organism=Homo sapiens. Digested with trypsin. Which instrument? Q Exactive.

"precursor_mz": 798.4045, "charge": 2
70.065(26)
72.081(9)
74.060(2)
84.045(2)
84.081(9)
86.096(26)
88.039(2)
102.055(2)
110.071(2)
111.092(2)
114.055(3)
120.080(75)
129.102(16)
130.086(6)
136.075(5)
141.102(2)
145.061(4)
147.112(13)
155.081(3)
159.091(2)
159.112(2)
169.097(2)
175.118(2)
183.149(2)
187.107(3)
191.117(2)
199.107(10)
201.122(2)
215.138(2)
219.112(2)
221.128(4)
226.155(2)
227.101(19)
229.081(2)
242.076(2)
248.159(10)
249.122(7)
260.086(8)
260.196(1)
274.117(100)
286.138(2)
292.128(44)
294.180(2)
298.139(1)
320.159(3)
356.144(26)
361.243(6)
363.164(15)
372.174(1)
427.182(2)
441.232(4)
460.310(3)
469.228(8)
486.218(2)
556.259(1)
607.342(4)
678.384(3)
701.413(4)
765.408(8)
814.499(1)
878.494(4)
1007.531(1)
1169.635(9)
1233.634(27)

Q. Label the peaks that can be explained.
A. 147.11 is y1 +K | 248.16 is y2 +T | 361.24 is y3 +L | 460.31 is y4 +V | 607.34 is y5 +M[Oxidation] | 678.38 is y6 +A | 765.41 is y7 +S | 878.49 is y8 +I | 1007.53 is y9 +E | 1233.63 is y11 +PE | 145.06 is b1 +[Carbamyl]-T | 292.13 is b2 +F | 363.16 is b3 +A | 129.10 is y1-H2O | 130.09 is y1-NH3 | 701.41 is y7-CH4SO | 814.50 is y8-CH4SO | 1169.64 is y11-CH4SO | 274.12 is b2-H2O | 141.10 is int(AP-CO) | 169.10 is int(AP) | 191.12 is int(FA-CO) | 199.11 is int(PE-CO) | 201.12 is int(IS) | 215.14 is int(LT) | 219.11 is int(FA) | 227.10 is int(PE) | 298.14 is int(APE) | 356.14 is int(PEE) | 372.17 is int(EEI) | 427.18 is int(APEE) | 469.23 is int(PEEI) | 556.26 is int(PEEIS) | 70.07 is P immonium | 72.08 is V immonium | 74.06 is T immonium | 84.05 is E-H2O immonium | 84.08 is K-NH3 immonium | 86.10 is L/I immonium | 102.06 is E immonium | 120.08 is F immonium

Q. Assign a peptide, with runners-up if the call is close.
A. [Carbamyl]-TFAPEEISAM[Oxidation]VLTK
Match confidence: probable, 90%